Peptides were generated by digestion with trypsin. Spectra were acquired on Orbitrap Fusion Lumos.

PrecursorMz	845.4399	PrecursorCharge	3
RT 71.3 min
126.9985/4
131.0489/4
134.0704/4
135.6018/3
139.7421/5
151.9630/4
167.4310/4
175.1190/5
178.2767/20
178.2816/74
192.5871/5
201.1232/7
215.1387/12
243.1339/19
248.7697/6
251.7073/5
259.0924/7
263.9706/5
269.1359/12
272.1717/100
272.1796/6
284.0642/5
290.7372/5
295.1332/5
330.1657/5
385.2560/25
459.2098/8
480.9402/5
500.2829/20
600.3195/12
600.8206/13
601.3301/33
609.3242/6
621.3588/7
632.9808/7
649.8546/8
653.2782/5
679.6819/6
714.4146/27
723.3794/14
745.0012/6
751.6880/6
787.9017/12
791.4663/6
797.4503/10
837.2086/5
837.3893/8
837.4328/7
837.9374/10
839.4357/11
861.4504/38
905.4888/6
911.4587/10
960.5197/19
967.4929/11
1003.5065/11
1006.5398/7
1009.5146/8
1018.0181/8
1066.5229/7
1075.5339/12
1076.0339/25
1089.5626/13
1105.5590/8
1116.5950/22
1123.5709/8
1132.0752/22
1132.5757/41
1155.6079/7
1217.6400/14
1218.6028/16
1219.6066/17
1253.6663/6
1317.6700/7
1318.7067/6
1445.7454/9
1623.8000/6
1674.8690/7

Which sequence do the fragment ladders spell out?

The 3+ precursor ion, m/z 845.4399, has neutral mass 2533.298 Da.

y ions, from the C-terminus, starting at water plus a proton (19.018):
y1 175.1190: +156.1012 = R
y2 272.1717: +97.0527 = P
y3 385.2560: +113.0843 = L/I
y4 500.2829: +115.0269 = D
y5 601.3301: +101.0472 = T
y6 714.4146: +113.0845 = L/I
y7 861.4504: +147.0358 = M(+15.99)
y8 960.5197: +99.0693 = V
y9 1089.5626: +129.0429 = E
y10 1218.6028: +129.0402 = E
y11 1317.6700: +99.0672 = V
Subtracting the last y ion from MH+: 1216.64 = a gap, not read here

For the b series, read from the N-terminus and start from a proton (1.007):
b2 243.1339: +242.1266 = possibly E + L/I, or K + N
b? 1003.5065: +760.3726 = a gap, not read here
b? 1116.5950: +113.0885 = L/I
b? 1217.6400: +101.0450 = T
b? 1445.7454: +228.1054 = possibly D + L/I, or E + V, or M + P, or N + N

That gives (242.1266 Da)(760.3726 Da)LTVEEVM[Oxidation]LTDLPR; these steps do not settle the rest. Each L may be isoleucine.

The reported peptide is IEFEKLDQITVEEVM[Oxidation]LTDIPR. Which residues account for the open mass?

- IE: calculated 242.127, observed 242.1266
- FEKLDQ: calculated 760.376, observed 760.3726
Calculated mass 2533.299 Da; observed 2533.298 Da.

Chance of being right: 0.99
What each peak is: y1 +R 175.1190; y2 +P 272.1717; y3 +I 385.2560; y4 +D 500.2829; y5 +T 601.3301; y6 +L 714.4146; y7 +M[Oxidation] 861.4504; y8 +V 960.5197; y9 +E 1089.5626; y10 +E 1218.6028; y11 +V 1317.6700; b2 +IE 243.1339; b8 1003.5065; b9 +I 1116.5950; b10 +T 1217.6400; b10++ 609.3242; b12 +VE 1445.7454; b12++ 723.3794; b13++ +E 787.9017; b14++ +V 837.4328; b16++ +M[Oxidation]L 967.4929; b17++ +T 1018.0181; b18++ +D 1075.5339; b19++ +I 1132.0752; y7-CH4SO 797.4503; y11-CH4SO 1253.6663; b10-H2O++ 600.3195; b11-H2O++ 649.8546; b17-NH3++ 1009.5146; b18-H2O++ 1066.5229; b19-NH3++ 1123.5709; a2 215.1387; parent-H2O+++ 839.4357; internal TV 201.1232; internal EE 259.0924; internal TVE 330.1657; internal TVEE 459.2098; b10-H2O++ M+1 600.8206; b14++ M+1 837.9374; b18++ M+1 1076.0339; b19++ M+1 1132.5757; y10 M+1 1219.6066